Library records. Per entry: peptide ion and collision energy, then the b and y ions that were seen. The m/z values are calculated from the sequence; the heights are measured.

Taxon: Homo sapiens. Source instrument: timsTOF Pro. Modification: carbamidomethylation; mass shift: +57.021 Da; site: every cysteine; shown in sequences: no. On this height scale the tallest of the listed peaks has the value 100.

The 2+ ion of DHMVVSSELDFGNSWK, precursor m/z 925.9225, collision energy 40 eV
(253.093,94.2) "b2" | (384.134,56.6) "b3" | (420.224,46.8) "y3"
(483.202,60.7) "b4" | (582.270,100.0) "b5" | (591.289,28.9) "y5"
(669.302,33.0) "b6" | (738.357,45.1) "y6" | (853.384,33.0) "y7"
(885.377,41.0) "b8" | (966.468,76.3) "y8" | (998.461,40.5) "b9"
(1095.510,53.2) "y9" | (1113.488,29.5) "b10" | (1182.543,14.5) "y10"
(1260.557,61.9) "b11" | (1269.575,34.7) "y11" | (1368.643,31.8) "y12"

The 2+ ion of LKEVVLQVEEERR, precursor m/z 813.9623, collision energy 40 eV
(470.297,38.4) "b4" | (569.366,68.5) "b5" | (589.305,61.6) "y4"
(682.450,28.8) "b6" | (909.577,8.2) "b8" | (945.475,40.4) "y7"
(1038.619,100.0) "b9" | (1058.559,56.2) "y8" | (1157.627,48.6) "y9"
(1385.738,41.8) "y11"

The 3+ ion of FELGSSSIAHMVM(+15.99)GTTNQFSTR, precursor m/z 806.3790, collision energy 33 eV
(510.267,69.5) "y4" | (580.774,69.5) "b11^2" | (621.288,51.8) "b6"
(703.826,54.6) "b13^2" | (763.348,100.0) "y13^2" | (798.867,46.1) "y14^2"
(853.416,39.0) "y7" | (890.406,66.7) "b17^2" | (892.441,46.8) "b9"
(898.925,37.6) "y16^2" | (985.957,88.7) "y18^2" | (1011.485,48.9) "y9"
(1014.467,90.8) "y19^2" | (1071.009,59.6) "y20^2" | (1071.485,55.3) "b20^2"
(1135.531,49.6) "y21^2" | (1160.541,44.0) "b11"

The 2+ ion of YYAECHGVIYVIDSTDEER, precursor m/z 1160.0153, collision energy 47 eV
(327.134,41.9) "b2" | (687.244,100.0) "b5" | (851.338,59.8) "y7"
(964.422,51.3) "y8" | (980.393,47.0) "b8" | (1093.477,18.8) "b9"

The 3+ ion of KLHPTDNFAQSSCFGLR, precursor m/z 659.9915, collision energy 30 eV
(326.665,5.3) "y5^2" | (345.224,26.9) "y3" | (379.245,40.5) "b3"
(403.711,34.9) "b7^2" | (476.298,29.3) "b4" | (477.246,24.0) "b8^2"
(477.727,29.6) "y8^2" | (492.293,34.9) "y4" | (512.764,40.5) "b9^2"
(576.793,39.7) "b10^2" | (586.779,23.7) "y10^2" | (620.309,28.8) "b11^2"
(652.324,28.8) "y5" | (663.826,25.1) "b12^2" | (692.373,15.5) "b6"
(701.314,20.0) "y12^2" | (739.356,100.0) "y6" | (800.365,26.4) "y14^2"
(806.416,26.1) "b7" | (826.388,47.7) "y7" | (953.484,17.3) "b8"
(954.446,45.9) "y8" | (1024.521,42.9) "b9" | (1025.483,42.4) "y9"
(1152.580,29.3) "b10" | (1401.622,10.7) "y12"

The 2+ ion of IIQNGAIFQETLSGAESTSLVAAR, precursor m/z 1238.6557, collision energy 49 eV
(246.156,100.0) "y2" | (597.336,82.7) "b6" | (710.420,38.6) "b7"
(717.425,52.7) "y7" | (857.488,38.6) "b8" | (985.547,85.1) "b9"
(1061.559,55.1) "y11" | (1114.589,31.5) "b10" | (1148.591,40.2) "y12"
(1215.637,17.3) "b11"

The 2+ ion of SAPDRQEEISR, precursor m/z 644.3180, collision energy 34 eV
(262.151,88.4) "y2" | (375.235,100.0) "y3" | (504.278,30.9) "y4"
(633.320,85.6) "y5" | (655.316,52.0) "b6" | (761.379,59.7) "y6"
(784.358,39.2) "b7" | (913.401,21.0) "b8" | (1032.507,32.1) "y8"
(1113.517,26.5) "b10"